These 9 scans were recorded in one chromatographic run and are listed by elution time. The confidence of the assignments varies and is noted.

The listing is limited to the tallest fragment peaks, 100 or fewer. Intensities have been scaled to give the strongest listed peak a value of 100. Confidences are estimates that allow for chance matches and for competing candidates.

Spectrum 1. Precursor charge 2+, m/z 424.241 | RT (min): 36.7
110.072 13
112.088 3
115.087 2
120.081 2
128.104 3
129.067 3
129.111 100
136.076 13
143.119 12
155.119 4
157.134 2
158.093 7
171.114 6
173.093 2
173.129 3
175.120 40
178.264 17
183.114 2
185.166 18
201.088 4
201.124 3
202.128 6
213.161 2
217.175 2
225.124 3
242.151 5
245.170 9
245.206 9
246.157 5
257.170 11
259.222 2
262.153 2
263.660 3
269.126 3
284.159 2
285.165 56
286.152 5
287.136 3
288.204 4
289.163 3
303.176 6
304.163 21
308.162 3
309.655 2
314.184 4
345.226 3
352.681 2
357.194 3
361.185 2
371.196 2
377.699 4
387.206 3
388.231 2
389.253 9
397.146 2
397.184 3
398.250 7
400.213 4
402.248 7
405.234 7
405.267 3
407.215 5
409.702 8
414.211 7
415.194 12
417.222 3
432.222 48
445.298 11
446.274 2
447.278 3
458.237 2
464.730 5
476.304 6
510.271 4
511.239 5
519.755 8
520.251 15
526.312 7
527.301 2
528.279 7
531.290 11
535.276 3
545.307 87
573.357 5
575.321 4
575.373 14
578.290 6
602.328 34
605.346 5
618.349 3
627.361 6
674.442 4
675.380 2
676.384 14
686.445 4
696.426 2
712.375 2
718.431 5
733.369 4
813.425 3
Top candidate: no confident match
Precursor neutral mass: 846.467 Da

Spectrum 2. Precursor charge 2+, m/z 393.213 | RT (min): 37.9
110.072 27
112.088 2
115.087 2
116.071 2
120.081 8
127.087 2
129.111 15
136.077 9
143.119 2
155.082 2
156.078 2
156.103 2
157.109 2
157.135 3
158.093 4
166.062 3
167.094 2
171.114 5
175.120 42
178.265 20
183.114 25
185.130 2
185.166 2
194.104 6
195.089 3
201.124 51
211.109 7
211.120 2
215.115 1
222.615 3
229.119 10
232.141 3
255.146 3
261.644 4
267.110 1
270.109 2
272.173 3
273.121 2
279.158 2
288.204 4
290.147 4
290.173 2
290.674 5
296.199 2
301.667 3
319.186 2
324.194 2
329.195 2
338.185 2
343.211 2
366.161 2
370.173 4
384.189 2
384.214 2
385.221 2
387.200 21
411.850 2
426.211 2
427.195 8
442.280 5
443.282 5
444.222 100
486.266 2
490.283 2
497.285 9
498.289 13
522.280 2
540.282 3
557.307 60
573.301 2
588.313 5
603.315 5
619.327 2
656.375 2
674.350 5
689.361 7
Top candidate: EVIGPDR
Probability: 0.90
Runners-up: EVLGPDR [0.05]
Leucine and isoleucine cannot be told apart here.
Bonds covered: 6 of 6
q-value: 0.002
Precursor neutral mass: 784.411 Da
Residues whose order the peaks leave open: none
Assigned peaks for the first candidate: 112.09 [imm. R-17]; 127.09 [internal GP-28]; 143.12 [internal IG-28]; 155.08 [internal GP]; 157.11 [y1-18]; 158.09 [y1-17]; 171.11 [internal IG]; 175.12 [y1]; 201.12 [a2]; 211.11 [b2-18]; 222.62 [y4(2+)]; 229.12 [b2]; 270.11 [internal GPD]; 273.12 [y2-17]; 279.16 [y5(2+)]; 290.15 [y2]; 324.19 [b3-18]; 370.17 [y3-17]; 387.20 [y3]; 426.21 [y4-18]; 427.20 [y4-17]; 444.22 [y4]; 540.28 [y5-17]; 557.31 [y5]; 656.38 [y6]

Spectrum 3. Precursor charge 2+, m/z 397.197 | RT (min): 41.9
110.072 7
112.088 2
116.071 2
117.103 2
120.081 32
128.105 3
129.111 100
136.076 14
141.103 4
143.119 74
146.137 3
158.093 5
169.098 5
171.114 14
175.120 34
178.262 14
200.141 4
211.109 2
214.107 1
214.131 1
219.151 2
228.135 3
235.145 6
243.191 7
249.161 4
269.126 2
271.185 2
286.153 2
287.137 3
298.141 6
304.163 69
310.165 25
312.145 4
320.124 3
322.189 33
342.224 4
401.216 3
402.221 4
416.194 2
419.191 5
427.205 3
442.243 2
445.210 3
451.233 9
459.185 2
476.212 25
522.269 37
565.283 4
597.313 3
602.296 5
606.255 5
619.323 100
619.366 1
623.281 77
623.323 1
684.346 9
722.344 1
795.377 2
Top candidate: AVFGDER
Probability: 0.98
Bonds covered: 6 of 6
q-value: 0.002
From protein: Hypothetical conserved protein (RHE_CH00964, Q2KBL1)
Precursor neutral mass: 792.379 Da
Residues whose order the peaks leave open: none
Assigned peaks: 112.09 [imm. R-17]; 120.08 [imm. F]; 143.12 [a2]; 158.09 [y1-17]; 171.11 [b2]; 175.12 [y1]; 286.15 [y2-18]; 287.14 [y2-17]; 304.16 [y2]; 312.15 [y5(2+)]; 320.12 [internal FGD]; 419.19 [y3]; 459.19 [y4-17]; 476.21 [y4]; 606.26 [y5-17]; 623.28 [y5]; 722.34 [y6]

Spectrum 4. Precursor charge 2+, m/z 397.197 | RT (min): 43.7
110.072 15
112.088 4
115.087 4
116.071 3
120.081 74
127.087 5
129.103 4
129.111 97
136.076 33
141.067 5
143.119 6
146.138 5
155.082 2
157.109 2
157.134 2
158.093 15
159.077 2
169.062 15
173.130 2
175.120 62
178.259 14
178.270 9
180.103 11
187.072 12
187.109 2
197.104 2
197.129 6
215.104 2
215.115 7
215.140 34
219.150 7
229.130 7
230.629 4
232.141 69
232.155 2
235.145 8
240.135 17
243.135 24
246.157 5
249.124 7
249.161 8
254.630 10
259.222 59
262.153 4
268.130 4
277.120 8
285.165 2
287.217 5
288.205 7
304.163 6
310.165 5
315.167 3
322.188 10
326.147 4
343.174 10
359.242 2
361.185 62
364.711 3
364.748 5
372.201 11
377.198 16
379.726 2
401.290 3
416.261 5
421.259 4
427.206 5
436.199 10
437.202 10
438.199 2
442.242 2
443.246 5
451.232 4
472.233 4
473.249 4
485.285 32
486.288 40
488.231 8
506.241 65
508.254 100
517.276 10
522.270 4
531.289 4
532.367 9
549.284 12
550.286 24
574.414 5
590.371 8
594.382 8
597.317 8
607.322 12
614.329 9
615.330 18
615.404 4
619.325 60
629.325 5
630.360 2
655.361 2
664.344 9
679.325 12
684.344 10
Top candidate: EGVFEGR
Probability: 0.95
Bonds covered: 6 of 6
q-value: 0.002
From protein: Probable dihydroxy-acid dehydratase protein (RHE_CH03347, Q2K4X6)
Precursor neutral mass: 792.379 Da
Residues whose order the peaks leave open: none
Assigned peaks: 112.09 [imm. R-17]; 120.08 [imm. F]; 157.11 [y1-18]; 158.09 [y1-17]; 159.08 [a2]; 169.06 [b2-18]; 175.12 [y1]; 187.07 [b2]; 215.12 [y2-17]; 232.14 [y2]; 254.63 [y4(2+)]; 268.13 [b3-18]; 304.16 [y5(2+)]; 343.17 [y3-18]; 361.19 [y3]; 508.25 [y4]; 607.32 [y5]; 664.34 [y6]

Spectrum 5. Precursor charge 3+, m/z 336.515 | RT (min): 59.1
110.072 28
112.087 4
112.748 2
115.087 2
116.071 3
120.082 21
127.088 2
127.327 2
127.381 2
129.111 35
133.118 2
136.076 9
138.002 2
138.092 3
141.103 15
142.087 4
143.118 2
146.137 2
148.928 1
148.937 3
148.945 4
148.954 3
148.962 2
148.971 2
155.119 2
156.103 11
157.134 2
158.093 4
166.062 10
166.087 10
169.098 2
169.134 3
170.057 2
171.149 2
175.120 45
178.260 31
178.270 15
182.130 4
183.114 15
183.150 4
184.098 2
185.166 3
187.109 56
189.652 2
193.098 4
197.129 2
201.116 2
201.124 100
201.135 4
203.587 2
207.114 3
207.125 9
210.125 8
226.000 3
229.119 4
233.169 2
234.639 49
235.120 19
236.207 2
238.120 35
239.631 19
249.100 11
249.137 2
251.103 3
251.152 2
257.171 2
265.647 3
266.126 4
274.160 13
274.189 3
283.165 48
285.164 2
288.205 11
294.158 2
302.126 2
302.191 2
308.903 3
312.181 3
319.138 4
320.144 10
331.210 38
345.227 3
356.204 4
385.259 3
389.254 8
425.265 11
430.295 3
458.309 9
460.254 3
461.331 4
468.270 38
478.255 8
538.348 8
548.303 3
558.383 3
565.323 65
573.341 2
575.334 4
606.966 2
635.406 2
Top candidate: DLDVPHGVR
Probability: 0.90
Bonds covered: 6 of 8
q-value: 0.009
From protein: Aminotransferase protein (RHE_PF00101, Q2JZJ2)
Precursor neutral mass: 1006.523 Da
Residues whose order the peaks leave open: D1-L2, D3-V4
Assigned peaks: 110.07 [imm. H]; 112.09 [imm. R-17]; 158.09 [y1-17]; 169.13 [internal VP-28]; 175.12 [y1]; 197.13 [internal VP]; 201.12 [a2]; 207.13 [internal PH-28]; 229.12 [b2]; 234.64 [y4(2+)]; 235.12 [internal PH]; 274.19 [y2]; 283.17 [y5(2+)]; 294.16 [internal HGV]; 331.21 [y3]; 468.27 [y4]; 565.32 [y5]

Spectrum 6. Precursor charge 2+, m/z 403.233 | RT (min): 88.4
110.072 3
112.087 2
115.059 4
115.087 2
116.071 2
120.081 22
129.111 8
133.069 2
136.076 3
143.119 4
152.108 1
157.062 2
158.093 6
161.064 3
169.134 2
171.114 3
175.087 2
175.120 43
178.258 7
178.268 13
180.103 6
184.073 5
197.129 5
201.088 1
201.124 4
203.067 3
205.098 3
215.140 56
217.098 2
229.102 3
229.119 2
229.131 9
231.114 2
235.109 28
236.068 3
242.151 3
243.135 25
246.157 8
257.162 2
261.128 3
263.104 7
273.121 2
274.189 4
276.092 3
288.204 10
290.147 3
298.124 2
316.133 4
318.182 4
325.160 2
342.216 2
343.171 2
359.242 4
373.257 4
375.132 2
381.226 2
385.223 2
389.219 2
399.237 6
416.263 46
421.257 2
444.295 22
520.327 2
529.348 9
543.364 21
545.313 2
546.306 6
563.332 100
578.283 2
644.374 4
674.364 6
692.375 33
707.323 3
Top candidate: LEFGIAR
Probability: 0.98
Bonds covered: 6 of 6
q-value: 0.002
From protein: Oxidoreductase protein (RHE_PF00195, Q2JZA0)
Precursor neutral mass: 804.451 Da
Residues whose order the peaks leave open: none
Assigned peaks: 112.09 [imm. R-17]; 120.08 [imm. F]; 143.12 [internal GI-28]; 158.09 [y1-17]; 171.11 [internal GI]; 175.12 [y1]; 205.10 [internal FG]; 215.14 [a2]; 229.13 [y2-17]; 242.15 [internal GIA]; 243.14 [b2]; 246.16 [y2]; 318.18 [internal FGI]; 342.22 [y3-17]; 359.24 [y3]; 389.22 [internal FGIA]; 399.24 [y4-17]; 416.26 [y4]; 546.31 [y5-17]; 563.33 [y5]; 674.36 [y6-18]; 692.38 [y6]

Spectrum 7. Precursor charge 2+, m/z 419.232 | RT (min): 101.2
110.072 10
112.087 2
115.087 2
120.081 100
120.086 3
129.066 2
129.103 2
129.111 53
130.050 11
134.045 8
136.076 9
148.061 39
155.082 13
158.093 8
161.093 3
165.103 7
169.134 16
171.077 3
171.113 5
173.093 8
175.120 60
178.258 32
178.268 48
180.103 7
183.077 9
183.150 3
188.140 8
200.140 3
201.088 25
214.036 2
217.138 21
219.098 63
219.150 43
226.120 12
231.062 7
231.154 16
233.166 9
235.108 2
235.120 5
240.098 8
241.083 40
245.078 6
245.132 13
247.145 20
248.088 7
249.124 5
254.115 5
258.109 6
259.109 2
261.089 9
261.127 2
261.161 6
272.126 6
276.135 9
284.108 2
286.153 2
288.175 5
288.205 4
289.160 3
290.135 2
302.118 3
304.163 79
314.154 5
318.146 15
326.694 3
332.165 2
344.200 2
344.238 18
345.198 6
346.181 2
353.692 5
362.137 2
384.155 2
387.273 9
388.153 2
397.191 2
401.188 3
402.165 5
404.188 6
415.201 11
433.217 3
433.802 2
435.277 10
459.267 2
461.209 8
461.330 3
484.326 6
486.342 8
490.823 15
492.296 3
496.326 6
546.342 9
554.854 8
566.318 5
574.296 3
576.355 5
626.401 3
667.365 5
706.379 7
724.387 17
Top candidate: unidentified
Precursor neutral mass: 836.449 Da

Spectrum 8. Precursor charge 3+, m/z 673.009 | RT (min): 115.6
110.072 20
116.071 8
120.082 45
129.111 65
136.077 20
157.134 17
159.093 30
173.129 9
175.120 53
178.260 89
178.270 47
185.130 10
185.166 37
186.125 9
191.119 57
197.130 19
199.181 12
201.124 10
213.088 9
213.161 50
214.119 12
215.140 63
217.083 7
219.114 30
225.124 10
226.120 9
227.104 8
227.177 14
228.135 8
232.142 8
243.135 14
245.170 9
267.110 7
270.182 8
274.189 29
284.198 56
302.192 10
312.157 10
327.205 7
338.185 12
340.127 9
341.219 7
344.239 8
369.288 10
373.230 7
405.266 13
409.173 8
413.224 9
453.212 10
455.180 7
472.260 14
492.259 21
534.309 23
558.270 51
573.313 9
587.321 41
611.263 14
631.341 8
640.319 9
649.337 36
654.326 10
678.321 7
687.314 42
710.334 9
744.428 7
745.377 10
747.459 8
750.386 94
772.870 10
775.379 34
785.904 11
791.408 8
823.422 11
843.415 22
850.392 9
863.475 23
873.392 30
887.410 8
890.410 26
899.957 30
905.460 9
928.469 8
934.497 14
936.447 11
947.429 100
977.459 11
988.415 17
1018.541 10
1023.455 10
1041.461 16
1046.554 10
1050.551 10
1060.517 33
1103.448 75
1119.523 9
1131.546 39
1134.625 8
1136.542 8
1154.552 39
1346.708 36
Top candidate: no reliable match
Precursor neutral mass: 2016.005 Da

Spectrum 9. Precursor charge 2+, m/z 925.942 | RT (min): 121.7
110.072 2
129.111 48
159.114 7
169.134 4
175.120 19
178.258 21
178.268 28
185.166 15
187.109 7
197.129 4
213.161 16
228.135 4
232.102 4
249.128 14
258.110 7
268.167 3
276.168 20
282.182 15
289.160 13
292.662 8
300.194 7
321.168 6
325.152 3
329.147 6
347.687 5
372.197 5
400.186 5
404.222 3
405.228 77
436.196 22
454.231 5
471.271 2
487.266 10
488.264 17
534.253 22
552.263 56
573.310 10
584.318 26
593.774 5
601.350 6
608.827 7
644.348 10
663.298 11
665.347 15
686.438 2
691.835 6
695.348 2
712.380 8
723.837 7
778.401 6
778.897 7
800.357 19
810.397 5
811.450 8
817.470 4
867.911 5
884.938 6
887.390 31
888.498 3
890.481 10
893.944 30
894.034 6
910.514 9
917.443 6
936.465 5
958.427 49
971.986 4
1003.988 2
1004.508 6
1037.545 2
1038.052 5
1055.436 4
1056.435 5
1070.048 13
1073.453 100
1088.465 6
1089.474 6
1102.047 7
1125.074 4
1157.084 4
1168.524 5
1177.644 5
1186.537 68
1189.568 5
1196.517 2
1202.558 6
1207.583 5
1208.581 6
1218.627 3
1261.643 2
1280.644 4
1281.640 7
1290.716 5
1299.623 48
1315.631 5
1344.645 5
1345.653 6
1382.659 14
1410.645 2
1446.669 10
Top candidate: no confident match
Precursor neutral mass: 1849.869 Da

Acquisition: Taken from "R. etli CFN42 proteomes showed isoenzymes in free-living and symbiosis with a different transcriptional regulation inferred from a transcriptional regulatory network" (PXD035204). The sample was sourced from Rhizobium etli CFN 42. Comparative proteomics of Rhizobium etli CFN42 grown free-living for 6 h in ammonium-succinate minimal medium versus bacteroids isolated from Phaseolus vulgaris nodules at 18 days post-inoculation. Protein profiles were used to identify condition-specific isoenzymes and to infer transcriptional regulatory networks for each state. Conditions of this sample: strain: CFN42; material: bacteroids from root nodules; setting: symbiosis with Phaseolus vulgaris; time: 18 days post-inoculation. Digestion enzyme: trypsin. Precursors were fragmented using HCD; instrument: LTQ.